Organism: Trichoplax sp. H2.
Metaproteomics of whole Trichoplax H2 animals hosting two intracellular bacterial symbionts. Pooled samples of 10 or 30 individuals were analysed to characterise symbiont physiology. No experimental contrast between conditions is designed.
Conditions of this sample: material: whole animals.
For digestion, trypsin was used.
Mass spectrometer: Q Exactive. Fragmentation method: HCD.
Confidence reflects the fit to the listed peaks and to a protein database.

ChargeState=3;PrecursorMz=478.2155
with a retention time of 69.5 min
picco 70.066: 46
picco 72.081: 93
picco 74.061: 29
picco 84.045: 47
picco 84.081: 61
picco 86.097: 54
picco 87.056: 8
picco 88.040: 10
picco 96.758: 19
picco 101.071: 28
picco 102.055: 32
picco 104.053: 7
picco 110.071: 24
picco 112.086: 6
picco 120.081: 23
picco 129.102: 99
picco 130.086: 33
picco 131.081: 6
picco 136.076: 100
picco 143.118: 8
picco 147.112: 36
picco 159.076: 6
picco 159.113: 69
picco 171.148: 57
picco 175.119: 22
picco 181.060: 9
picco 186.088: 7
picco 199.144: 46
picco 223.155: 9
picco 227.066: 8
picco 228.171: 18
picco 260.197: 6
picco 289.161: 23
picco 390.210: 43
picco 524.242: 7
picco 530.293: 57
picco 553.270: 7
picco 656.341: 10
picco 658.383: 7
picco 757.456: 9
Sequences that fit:
#1 KDFSSAEDYTGGR - 0.90
Calculated monoisotopic mass: 1431.6266 Da
Backbone bonds with an ion: 4 of 12
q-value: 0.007
Neutral mass: 1431.625 Da
Residues the ladder does not order: K1-D8
Fragment ions: 74.061: imm T | 84.045: imm E-H2O | 84.081: imm K-NH3 | 88.040: imm D | 102.055: imm E | 112.086: imm R-NH3 | 120.081: imm F | 136.076: imm Y | 175.119: y_1 | 289.161: y_3 | 390.210: y_4 | 553.270: y_5